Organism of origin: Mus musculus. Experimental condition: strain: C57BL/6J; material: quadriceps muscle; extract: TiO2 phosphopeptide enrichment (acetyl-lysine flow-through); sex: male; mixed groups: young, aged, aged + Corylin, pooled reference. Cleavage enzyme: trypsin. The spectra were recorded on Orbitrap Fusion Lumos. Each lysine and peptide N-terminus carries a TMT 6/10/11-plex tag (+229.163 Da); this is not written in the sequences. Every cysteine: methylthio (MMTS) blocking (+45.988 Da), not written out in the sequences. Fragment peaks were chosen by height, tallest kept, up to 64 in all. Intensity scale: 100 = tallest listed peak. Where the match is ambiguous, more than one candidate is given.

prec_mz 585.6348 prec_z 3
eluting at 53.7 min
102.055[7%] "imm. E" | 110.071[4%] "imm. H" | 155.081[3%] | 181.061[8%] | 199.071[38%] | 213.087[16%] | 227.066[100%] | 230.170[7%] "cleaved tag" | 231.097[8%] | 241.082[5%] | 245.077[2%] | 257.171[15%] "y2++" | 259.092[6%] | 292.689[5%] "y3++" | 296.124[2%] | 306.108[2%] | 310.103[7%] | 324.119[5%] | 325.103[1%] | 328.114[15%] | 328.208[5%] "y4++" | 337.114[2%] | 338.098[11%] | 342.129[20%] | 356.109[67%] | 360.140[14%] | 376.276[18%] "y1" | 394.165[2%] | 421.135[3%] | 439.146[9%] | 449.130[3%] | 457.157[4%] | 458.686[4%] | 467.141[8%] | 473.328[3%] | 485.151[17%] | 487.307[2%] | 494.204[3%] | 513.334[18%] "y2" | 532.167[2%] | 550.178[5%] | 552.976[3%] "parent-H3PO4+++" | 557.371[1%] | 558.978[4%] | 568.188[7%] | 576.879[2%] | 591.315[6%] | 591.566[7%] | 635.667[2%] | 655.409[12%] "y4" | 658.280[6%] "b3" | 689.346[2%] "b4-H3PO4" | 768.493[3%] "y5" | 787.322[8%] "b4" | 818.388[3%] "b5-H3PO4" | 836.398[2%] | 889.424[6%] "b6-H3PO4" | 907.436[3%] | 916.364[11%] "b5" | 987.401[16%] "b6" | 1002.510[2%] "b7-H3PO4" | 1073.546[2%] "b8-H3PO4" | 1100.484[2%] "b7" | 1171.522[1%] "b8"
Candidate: S(+79.97)NFEEALAAHK
Estimated confidence: almost certain, 99%
Elemental formula: C69[13C]8H122N17[15N]2O25P | Share of listed intensity explained: 26% | Bonds covered: 8 of 10 | Source protein: Protein disulfide-isomerase (P4hb, P09103) | Location: 34-44 | Precursor neutral mass: 1753.883 Da | Stretches of unproven order: S1-F3